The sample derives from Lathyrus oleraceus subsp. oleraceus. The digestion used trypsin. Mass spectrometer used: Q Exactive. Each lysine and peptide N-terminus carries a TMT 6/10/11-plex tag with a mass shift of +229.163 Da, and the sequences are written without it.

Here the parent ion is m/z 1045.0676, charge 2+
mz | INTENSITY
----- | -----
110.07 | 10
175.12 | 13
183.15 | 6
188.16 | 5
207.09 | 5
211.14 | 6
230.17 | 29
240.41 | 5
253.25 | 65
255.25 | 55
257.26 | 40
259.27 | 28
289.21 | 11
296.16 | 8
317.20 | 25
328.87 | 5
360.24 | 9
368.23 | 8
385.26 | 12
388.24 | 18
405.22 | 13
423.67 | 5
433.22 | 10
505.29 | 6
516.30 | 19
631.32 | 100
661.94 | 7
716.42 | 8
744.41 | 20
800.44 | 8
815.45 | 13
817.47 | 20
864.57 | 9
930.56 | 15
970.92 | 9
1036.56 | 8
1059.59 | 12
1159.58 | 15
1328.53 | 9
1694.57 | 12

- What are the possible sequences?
  SAQDIANTELPPTHPIR 99%

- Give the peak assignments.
  b4+ = 631.32 | tag ion = 230.17 | b1+ = 317.20 | b5+ = 744.41 | y7+ = 817.47 | b3+ = 516.30 | b2+ = 388.24 | b9+ = 1159.58 | y1+ = 175.12 | b6+ = 815.45 | y9+ = 1059.59 | y3+ = 385.26 | a1+ = 289.21 | Imm-H = 110.07 | internal PPTH = 433.22 | a2+ = 360.24 | y3-NH3+ = 368.23 | internal PPT = 296.16 | a5+ = 716.42 | prec-NH3++ = 1036.56 | y7-NH3+ = 800.44 | internal LP = 211.14 | internal LP-CO = 183.15 | y4-NH3+ = 505.29

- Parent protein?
  14-3-3 domain-containing protein (KIW84_022222, A0A9D5B9N7, Pisum sativum), residues 199 to 215 (not unique: other genes encoding it, 1).